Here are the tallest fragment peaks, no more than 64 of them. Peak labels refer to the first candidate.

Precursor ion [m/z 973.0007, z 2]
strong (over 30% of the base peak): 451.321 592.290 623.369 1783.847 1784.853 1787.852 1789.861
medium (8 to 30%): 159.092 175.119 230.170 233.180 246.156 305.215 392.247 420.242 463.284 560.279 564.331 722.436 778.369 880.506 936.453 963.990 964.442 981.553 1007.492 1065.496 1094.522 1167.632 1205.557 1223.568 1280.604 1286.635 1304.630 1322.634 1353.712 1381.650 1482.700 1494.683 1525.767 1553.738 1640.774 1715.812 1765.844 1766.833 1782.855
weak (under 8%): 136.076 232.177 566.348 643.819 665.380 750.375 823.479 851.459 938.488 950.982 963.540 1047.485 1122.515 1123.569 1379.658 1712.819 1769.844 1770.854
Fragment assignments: {"592.290": "b3", "451.321": "y1", "623.369": "y3", "981.553": "y7", "778.369": "b4", "880.506": "y6", "964.442": "b5", "1353.712": "y9", "1494.683": "b11", "420.242": "b1", "936.453": "a5", "1094.522": "a7", "963.990": "precursor-H2O²⁺", "305.215": "tag ion", "1167.632": "y8", "722.436": "y4", "392.247": "a1", "1223.568": "b8", "1065.496": "b6", "1525.767": "y11", "1304.630": "b9-H2O", "159.092": "immonium W", "1322.634": "b9", "1205.557": "b8-H2O", "823.479": "y5", "566.348": "y2", "1122.515": "b7", "750.375": "a4", "1047.485": "b6-H2O", "1379.658": "b10", "963.540": "y7-H2O"}
Call: [TMTpro]-DGDWWTGTVGDK[TMTpro]
Match confidence: secure
Lower-ranked matches: none close
Modifications: a TMTpro tag on the N-terminus and a TMTpro tag on K12
Elemental formula: C75[13C]14H131N17[15N]4O27
Share of listed intensity explained: 49%
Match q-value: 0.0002
Neutral mass: 1943.987 Da

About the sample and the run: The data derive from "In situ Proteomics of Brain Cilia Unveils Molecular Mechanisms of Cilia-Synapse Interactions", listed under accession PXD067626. The sample was prepared from Mus musculus. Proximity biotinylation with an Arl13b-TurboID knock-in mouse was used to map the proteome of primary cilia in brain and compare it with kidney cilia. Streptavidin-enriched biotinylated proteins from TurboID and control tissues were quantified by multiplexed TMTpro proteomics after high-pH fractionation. Protein digestion was performed with trypsin. Spectra were acquired by HCD fragmentation.